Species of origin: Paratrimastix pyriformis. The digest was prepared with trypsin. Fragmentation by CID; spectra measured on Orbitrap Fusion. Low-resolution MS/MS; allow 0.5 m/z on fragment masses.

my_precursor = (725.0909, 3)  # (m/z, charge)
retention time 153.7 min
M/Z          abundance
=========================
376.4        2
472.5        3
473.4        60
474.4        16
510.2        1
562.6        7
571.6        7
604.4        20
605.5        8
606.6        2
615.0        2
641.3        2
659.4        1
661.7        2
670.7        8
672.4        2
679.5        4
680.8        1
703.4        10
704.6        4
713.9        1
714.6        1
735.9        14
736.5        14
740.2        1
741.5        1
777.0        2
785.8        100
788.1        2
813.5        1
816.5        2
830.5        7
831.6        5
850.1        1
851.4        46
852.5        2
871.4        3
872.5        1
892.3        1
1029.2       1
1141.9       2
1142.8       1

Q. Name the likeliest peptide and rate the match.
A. (+229.16)-LTDLSAPTLSELVMPK(+229.16)
Probability: 99%

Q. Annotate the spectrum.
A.
| m/z | ion |
|---|---|
| 376.4 | y1 |
| 473.4 | y2 |
| 474.4 | y2 iso1 |
| 562.6 | b9-18(2+) |
| 571.6 | b9(2+) |
| 604.4 | y3 |
| 605.5 | y3 iso1 |
| 679.5 | b11(2+) |
| 703.4 | y4 |
| 704.6 | y4 iso1 |
| 735.9 | b12(2+) |
| 785.8 | b13(2+) |
| 816.5 | y5 |
| 830.5 | b6 |
| 831.6 | b6 iso1 |
| 851.4 | b14(2+) |

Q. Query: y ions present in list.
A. y1, y2, y3, y4 and y5.

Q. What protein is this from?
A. DENN (AEX-3) domain (PAPYR_1368, A0ABQ8UUY3), residues 2008 to 2023.